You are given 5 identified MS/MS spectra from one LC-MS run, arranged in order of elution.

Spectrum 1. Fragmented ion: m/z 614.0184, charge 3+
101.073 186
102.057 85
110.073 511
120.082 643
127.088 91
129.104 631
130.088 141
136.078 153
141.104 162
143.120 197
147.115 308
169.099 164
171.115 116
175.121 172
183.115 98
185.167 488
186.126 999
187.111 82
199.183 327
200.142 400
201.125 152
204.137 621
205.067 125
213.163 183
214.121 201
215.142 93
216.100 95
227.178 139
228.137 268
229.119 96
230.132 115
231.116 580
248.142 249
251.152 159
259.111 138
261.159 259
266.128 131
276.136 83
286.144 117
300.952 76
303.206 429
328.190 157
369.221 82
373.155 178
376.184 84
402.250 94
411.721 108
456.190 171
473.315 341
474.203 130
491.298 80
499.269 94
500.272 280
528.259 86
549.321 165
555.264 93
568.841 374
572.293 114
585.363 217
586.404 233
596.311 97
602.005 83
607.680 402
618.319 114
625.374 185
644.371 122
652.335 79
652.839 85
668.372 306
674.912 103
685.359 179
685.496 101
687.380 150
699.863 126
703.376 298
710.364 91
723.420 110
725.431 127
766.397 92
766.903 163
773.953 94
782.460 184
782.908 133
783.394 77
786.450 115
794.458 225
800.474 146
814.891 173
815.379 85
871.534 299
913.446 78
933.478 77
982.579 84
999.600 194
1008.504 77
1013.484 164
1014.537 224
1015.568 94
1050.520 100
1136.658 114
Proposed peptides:
1) QFNTVIHQGEVLGIVGK with an M+1 precursor | secure, 99%
Modifications: none
Calculated mass: 1838.0050 Da
Backbone bonds with an ion: 12 of 16
Residues whose order the peaks leave open: Q1-F2, G9-V11, G13-I14
Peak identities: y1 (147.115), y2 (204.137), y3 (303.206), y5 (473.315), y6 (586.404), y9 (871.534), y10 (999.600), y11 (1136.658), y11^2 (568.841), y12^2 (625.374), y13^2 (674.912), y14^2 (725.431), y15^2 (782.460), b2 (276.136), b6 (703.376), y1-H2O (129.104), y1-NH3 (130.088), y2-H2O (186.126), y2-NH3 (187.111), y10-NH3 (982.579), y10-H2O^2 (491.298), y15-NH3^2 (773.953), b2-NH3 (259.111), b3-NH3 (373.155), b4-NH3 (474.203), b5-H2O (572.293), b7-H2O^2 (411.721), b9-NH3 (1008.504), b11-H2O^2 (618.319), a1 (101.073), a2 (248.142), precursor-H2O^3 (607.680), internal GEV (286.144), Imm-E (102.057), Imm-H (110.073), Imm-F (120.082)

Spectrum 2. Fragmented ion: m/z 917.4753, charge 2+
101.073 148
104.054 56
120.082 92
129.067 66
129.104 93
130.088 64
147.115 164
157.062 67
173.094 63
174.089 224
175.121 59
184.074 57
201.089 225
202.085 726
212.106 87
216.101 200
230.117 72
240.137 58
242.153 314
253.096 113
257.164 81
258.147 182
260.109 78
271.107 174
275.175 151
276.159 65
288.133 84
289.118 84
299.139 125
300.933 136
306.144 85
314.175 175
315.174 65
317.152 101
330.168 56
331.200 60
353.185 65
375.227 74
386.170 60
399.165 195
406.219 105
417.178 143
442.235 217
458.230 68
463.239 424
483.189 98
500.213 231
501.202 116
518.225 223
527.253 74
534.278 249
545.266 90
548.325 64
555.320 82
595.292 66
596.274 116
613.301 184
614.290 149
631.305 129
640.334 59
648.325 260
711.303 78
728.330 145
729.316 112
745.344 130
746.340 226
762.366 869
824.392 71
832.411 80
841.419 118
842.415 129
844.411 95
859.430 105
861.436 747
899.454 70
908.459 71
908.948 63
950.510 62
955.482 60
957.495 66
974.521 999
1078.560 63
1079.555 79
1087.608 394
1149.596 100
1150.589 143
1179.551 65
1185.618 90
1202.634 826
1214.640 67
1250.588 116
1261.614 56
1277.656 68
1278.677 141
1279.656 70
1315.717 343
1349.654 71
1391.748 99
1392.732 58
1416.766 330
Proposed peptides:
1) NSSQTLDILVNNAGMQK with an M+1 precursor | secure, 99%
Modifications: none
Calculated mass: 1831.9098 Da
Backbone bonds with an ion: 15 of 16
Residues whose order the peaks leave open: N1-S2
Peak identities: y1 (147.115), y2 (275.175), y3 (406.219), y4 (463.239), y5 (534.278), y6 (648.325), y7 (762.366), y8 (861.436), y9 (974.521), y10 (1087.608), y11 (1202.634), y12 (1315.717), y13 (1416.766), b2 (202.085), b3 (289.118), b4 (417.178), b5 (518.225), b7 (746.340), b8 (859.430), b11 (1185.618), y1-H2O (129.104), y1-NH3 (130.088), y2-H2O (257.164), y2-NH3 (258.147), y7-NH3 (745.344), y8-NH3 (844.411), y9-NH3 (957.495), b2-H2O (184.074), b3-H2O (271.107), b4-H2O (399.165), b5-H2O (500.213), b5-NH3 (501.202), b6-H2O (613.301), b6-NH3 (614.290), b7-H2O (728.330), b7-NH3 (729.316), b8-H2O (841.419), b9-NH3 (955.482), a2 (174.089), precursor-NH3^2 (908.459), internal AG (129.067), internal QT-H2O (212.106), internal SQ (216.101), internal QT (230.117), internal MQ (260.109), internal SQT-H2O (299.139), internal SQT (317.152), internal TLD (330.168), internal QTLD (458.230), Imm-Q (101.073), Imm-M (104.054), b8-H2O 13C (842.415)

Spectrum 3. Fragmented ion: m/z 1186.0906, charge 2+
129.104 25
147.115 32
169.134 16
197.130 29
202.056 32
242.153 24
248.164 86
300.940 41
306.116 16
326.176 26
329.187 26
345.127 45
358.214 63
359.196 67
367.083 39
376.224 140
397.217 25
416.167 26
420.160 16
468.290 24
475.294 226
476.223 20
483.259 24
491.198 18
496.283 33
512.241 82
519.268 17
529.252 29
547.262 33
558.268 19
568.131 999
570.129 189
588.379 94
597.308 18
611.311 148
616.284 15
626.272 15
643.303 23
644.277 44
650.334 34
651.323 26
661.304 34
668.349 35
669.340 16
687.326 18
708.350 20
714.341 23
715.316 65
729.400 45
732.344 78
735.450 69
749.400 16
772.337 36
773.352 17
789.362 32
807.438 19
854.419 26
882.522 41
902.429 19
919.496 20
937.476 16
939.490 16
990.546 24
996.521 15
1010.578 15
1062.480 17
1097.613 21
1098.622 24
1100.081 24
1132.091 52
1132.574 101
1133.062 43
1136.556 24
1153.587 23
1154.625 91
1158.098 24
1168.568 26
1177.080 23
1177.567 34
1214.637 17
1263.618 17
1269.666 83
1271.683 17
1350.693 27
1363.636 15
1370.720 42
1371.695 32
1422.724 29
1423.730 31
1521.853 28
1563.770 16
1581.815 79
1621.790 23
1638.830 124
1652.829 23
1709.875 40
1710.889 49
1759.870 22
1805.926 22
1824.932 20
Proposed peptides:
1) GALSM[Oxidation]ANAGPNTN[Deamidated]GSQFFIVQTK with an M+1 precursor | probable, 90%
Modifications: oxidation on M5 and deamidation on N13
Calculated mass: 2369.1322 Da
Backbone bonds with an ion: 19 of 22
Residues whose order the peaks leave open: G1-L3, P10-N11
Peak identities: y1 (147.115), y2 (248.164), y3 (376.224), y4 (475.294), y5 (588.379), y6 (735.450), y7 (882.522), y8 (1010.578), y9 (1097.613), y10 (1154.625), y11 (1269.666), y12 (1370.720), y14 (1581.815), y15 (1638.830), y16 (1709.875), b3 (242.153), b4 (329.187), b5 (476.223), b6 (547.262), b7 (661.304), b8 (732.344), b9 (789.362), y1-H2O (129.104), y3-H2O (358.214), y3-NH3 (359.196), b6-CH4SO (483.259), b6-H2O (529.252), b7-CH4SO (597.308), b7-NH3 (644.277), b8-CH4SO (668.349), b8-NH3 (715.316), b9-NH3 (772.337), a6 (519.268), precursor-CH4SO^2 (1153.587), precursor-NH3^2 (1177.080), internal SM[Oxidation]A (306.116), internal SM[Oxidation]AN (420.160), y9 13C (1098.622), y16 13C (1710.889)

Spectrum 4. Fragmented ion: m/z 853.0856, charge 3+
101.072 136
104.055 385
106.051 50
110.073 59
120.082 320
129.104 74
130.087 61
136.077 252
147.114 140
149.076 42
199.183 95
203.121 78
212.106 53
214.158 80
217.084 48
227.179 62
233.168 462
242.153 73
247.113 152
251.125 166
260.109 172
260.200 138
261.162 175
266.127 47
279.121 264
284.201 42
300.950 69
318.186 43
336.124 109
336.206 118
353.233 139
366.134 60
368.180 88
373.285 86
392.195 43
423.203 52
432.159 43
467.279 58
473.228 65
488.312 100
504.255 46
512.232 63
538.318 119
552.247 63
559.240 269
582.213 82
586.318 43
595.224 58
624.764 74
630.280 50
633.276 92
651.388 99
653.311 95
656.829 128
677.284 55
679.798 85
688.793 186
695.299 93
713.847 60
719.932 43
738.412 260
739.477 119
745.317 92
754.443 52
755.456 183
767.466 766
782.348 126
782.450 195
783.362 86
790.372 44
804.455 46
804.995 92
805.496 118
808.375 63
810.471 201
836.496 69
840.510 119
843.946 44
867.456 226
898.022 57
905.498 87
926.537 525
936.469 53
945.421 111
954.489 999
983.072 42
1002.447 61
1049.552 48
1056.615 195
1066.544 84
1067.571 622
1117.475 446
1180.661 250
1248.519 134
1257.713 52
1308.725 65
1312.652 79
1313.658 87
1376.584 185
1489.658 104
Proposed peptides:
1) MVHN[Deamidated]GIEYGDMQLISESYDILK with an M+1 precursor | probable, 90%
Modifications: deamidation on N4
Calculated mass: 2555.1924 Da
Backbone bonds with an ion: 15 of 21
Residues whose order the peaks leave open: M1-H3, N4-I6, E7-Y8, S17-Y18
Peak identities: y1 (147.114), y2 (260.200), y3 (373.285), y4 (488.312), y6 (738.412), y7 (867.456), y8 (954.489), y9 (1067.571), y10 (1180.661), y11 (1308.725), b3 (368.180), b6 (653.311), b8 (945.421), b9 (1002.447), b10 (1117.475), b10^2 (559.240), b11 (1248.519), b11^2 (624.764), b12 (1376.584), b12^2 (688.793), b13 (1489.658), y1-H2O (129.104), y1-NH3 (130.087), a2 (203.121), internal LI-CO (199.183), internal QL-CO (214.158), internal SE (217.084), internal LI (227.179), internal QL (242.153), internal MQ (260.109), internal YGD (336.124), internal SYD (366.134), internal HN[Deamidated]GI (423.203), internal GDMQ (432.159), Imm-Q (101.072), Imm-M (104.055), Imm-H (110.073), Imm-Y (136.077)

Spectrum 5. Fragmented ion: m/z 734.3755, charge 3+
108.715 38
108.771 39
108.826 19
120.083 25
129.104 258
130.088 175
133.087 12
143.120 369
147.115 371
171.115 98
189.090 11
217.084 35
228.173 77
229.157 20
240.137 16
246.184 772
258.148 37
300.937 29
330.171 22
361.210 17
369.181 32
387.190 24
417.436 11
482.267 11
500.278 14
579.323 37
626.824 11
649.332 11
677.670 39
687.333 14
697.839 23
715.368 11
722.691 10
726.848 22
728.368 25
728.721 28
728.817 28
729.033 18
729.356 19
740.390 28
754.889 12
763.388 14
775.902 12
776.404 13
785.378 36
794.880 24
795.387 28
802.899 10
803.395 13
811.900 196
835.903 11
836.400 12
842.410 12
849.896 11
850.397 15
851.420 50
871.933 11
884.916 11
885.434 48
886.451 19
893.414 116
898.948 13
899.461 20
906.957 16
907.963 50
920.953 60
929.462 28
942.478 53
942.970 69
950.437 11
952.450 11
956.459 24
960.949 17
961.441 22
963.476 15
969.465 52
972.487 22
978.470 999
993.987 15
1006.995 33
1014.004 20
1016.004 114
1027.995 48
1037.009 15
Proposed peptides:
1) GISELITNPGFINLDFADVK with a calcium ion in place of two protons (+37.947 Da) (unlocalised) | probable, 90%
Peak identities: y1 (147.115), y2 (246.184), y3 (361.210), y5 (579.323), y12^2 (687.333), y14^2 (794.880), y15^2 (851.420), y16^2 (907.963), y17^2 (972.487), y18^2 (1016.004), y18^3 (677.670), y19^3 (715.368), b2 (171.115), b3 (258.148), b4 (387.190), b5 (500.278), y1-H2O (129.104), y1-NH3 (130.088), y2-H2O (228.173), y2-NH3 (229.157), y15-H2O^2 (842.410), y17-H2O^2 (963.476), y18-H2O^2 (1006.995), b3-H2O (240.137), b4-H2O (369.181), b5-H2O (482.267), a2 (143.120), precursor-H2O^3 (728.368), internal SE-CO (189.090), internal SE (217.084), internal ISE (330.171), Imm-F (120.083), y14^2 13C (795.387)

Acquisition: Experimental condition: material: bacterial cells; medium: meat simulation medium; time: exponential growth phase. Proteins were proteolysed with trypsin. The measurements used Q Exactive HF-X as the mass spectrometer and HCD for fragmentation.